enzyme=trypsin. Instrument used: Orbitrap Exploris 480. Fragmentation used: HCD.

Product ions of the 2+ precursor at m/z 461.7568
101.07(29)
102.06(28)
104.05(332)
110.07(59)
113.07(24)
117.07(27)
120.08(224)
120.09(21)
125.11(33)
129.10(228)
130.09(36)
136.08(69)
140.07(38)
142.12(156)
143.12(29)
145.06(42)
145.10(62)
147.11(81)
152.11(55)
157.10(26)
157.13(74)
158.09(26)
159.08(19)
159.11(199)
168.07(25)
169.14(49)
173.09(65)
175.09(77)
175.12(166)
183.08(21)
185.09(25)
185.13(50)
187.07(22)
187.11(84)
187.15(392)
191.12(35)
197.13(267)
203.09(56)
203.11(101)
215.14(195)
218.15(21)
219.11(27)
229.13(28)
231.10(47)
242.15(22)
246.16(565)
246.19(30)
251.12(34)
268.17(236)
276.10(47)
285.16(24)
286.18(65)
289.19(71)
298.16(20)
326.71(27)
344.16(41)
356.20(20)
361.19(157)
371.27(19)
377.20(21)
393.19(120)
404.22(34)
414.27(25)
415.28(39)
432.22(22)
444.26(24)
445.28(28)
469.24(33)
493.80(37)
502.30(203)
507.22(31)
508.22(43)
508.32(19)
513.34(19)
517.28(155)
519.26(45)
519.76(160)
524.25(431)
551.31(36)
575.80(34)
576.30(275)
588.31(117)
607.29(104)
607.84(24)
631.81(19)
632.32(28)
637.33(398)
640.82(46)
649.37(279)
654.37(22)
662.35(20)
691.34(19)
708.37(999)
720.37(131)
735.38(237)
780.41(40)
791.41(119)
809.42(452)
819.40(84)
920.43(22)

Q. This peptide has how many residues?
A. 8 amino acid residues.

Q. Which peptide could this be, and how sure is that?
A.
* LTALYDAR, probability 99%

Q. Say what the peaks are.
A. 708.37 -> y6, 246.16 -> y2, 809.42 -> y7, 524.25 -> y4, 637.33 -> y5, 187.15 -> a2, 197.13 -> b2-H2O, 268.17 -> b3-H2O, 215.14 -> b2, 175.12 -> y1, 361.19 -> y3, 791.41 -> y7-H2O, 157.13 -> AL-CO internal, 136.08 -> imm(Y), 173.09 -> TA internal, 286.18 -> b3, 145.10 -> TA-CO internal, 185.13 -> AL internal, 344.16 -> y3-NH3, 507.22 -> y4-NH3, 229.13 -> y2-NH3, 158.09 -> y1-NH3, 187.07 -> DA internal, 691.34 -> y6-NH3, 159.08 -> DA-CO internal
Probable co-eluting peptide: SGMFGGVAAK [z=2] - 145.06 -> b2, 147.11 -> y1, 218.15 -> y2, 276.10 -> b3, 289.19 -> y3, 445.28 -> y5, 502.30 -> y6, 649.37 -> y7, 780.41 -> y8